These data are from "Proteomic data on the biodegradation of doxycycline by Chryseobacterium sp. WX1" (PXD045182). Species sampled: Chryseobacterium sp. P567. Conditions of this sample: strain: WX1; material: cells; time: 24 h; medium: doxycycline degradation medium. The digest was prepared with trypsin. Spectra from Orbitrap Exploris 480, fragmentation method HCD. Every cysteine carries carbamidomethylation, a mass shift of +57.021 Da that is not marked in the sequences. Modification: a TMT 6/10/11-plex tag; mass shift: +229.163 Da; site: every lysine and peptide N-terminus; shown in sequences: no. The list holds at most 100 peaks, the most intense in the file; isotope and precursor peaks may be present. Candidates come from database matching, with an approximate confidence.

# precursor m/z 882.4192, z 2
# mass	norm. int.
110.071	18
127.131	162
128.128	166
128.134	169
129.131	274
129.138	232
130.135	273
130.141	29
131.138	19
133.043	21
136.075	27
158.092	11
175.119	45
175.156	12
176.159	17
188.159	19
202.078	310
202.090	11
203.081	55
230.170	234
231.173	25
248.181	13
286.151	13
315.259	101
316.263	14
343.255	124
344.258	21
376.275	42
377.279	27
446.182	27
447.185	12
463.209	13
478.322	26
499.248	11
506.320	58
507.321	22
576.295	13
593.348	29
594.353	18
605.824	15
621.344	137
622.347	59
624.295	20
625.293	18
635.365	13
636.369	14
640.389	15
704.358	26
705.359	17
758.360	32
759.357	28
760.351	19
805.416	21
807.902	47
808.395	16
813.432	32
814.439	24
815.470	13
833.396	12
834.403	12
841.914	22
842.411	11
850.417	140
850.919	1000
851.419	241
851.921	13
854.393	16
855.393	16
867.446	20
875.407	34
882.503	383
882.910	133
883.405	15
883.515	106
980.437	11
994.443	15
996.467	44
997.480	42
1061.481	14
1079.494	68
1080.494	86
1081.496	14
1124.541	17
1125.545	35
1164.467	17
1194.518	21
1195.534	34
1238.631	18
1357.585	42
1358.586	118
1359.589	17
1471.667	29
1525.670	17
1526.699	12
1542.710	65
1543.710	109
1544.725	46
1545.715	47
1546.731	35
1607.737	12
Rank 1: IYDM(ox)YEQICGAR (prob. 99%)
Mods: oxidation on M4; Molecular formula: C73[13C]4H119N18[15N]O24S2; Precursor error: +1.0 ppm; Share of listed intensity explained: 45%; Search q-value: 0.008; Neutral mass: 1762.824 Da; Stretches of unproven order: C9-A11
Peaks accounted for: reporter = 127.13, reporter = 128.13, reporter = 128.13, reporter = 129.13, reporter = 129.14, reporter = 130.14, reporter = 130.14, reporter = 131.14, immonium C(cam) = 133.04, immonium Y = 136.08, y1-NH3 = 158.09, y1 = 175.12, cleaved tag = 230.17, cleaved tag iso1 = 231.17, y3-NH3 = 286.15, a1 = 315.26, a1 iso1 = 316.26, b1 = 343.26, b1 iso1 = 344.26, y4-NH3 = 446.18, y4-NH3 iso1 = 447.19, y4 = 463.21, a2 = 478.32, b2 = 506.32, b2 iso1 = 507.32, y5 = 576.30, a3 = 593.35, a3 iso1 = 594.35, b3 = 621.34, b3 iso1 = 622.35, y6 = 704.36, y6 iso1 = 705.36, y7 = 833.40, y7 iso1 = 834.40, precursor-CH4SO^2 = 850.42, b5-CH4SO = 867.45, y8 = 996.47, y9-CH4SO = 1079.49, y9-CH4SO iso1 = 1080.49, y9-CH4SO iso2 = 1081.50, b7-CH4SO = 1124.54, y10-CH4SO = 1194.52, y11-CH4SO = 1357.59